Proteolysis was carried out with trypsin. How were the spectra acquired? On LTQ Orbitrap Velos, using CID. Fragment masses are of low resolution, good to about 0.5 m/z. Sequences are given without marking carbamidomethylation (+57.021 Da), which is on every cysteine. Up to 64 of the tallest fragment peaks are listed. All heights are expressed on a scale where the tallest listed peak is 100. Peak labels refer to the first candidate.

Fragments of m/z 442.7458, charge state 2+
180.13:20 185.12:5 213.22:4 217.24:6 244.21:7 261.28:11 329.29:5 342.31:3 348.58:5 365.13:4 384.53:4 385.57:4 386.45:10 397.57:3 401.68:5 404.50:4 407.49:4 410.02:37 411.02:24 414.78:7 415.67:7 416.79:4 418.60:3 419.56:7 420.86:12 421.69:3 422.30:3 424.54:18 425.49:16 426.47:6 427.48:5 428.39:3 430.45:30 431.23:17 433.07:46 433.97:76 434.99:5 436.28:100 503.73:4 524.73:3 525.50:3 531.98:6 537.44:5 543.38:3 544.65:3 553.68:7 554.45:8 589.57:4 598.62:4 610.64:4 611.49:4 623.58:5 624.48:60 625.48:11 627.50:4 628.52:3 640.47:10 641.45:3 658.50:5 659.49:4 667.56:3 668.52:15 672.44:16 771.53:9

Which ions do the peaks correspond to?
537.44 [y5], 624.48 [y6], 771.53 [y7], 386.45 [y7++], 261.28 [b2], 627.50 [b6-H2O], 433.97 [precursor-H2O++], 625.48 [y6 13C]

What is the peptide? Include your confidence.
IM(ox)SSPLSK(+6)
Assignment confidence: 95%
Other candidates: none found

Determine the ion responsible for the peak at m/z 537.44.
m/z: 537.44 | Ion: y5 | Description: the last 5 residues (SPLSK), charge 1+

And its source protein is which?
Ribosomal protein uL24-like (RPL26L1, Q9UNX3), residues 29 to 36; the same sequence is also encoded elsewhere (other genes: 1).

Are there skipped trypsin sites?
Missed sites: 0.